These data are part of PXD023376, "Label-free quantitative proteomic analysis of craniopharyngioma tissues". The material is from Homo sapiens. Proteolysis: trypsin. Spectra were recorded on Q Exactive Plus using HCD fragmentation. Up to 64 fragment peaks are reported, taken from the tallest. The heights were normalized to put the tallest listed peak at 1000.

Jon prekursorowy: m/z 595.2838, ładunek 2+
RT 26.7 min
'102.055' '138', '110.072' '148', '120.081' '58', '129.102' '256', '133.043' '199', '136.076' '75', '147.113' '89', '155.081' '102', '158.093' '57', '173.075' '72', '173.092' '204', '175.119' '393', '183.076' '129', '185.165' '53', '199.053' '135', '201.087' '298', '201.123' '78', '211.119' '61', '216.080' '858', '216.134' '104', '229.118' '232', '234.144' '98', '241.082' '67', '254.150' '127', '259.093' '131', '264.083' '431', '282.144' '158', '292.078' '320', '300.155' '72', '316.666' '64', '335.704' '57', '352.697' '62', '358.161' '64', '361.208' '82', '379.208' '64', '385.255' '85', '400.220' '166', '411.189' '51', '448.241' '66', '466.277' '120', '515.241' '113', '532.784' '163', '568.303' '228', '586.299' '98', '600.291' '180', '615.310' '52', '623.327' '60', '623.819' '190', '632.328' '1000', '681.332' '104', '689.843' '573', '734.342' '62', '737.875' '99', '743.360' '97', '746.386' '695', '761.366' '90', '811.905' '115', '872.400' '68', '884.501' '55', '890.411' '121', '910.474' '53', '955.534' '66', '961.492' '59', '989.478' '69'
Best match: EAVEEPSSKDV - secure
PTMs: none
Matched intensity: 28%
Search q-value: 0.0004
From protein: Chromogranin-A (CHGA, P10645)
Organism: Homo sapiens
Neutral mass: 1188.553 Da
Peptide ends: one end was not made by the enzyme
Assigned peaks:
  102.06 a(1)+
  173.09 a(2)+
  183.08 b(2)-H2O+
  201.09 b(2)+
  282.14 b(3)-H2O+
  300.16 b(3)+
  316.67 y(6)++
  358.16 internal VEE
  361.21 y(3)+
  400.22 internal PSSK
  411.19 b(4)-H2O+
  448.24 y(4)+
  632.33 y(6)+
  743.36 y(7)-H2O+
  761.37 y(7)+
  872.40 y(8)-H2O+
  890.41 y(8)+
  989.48 y(9)+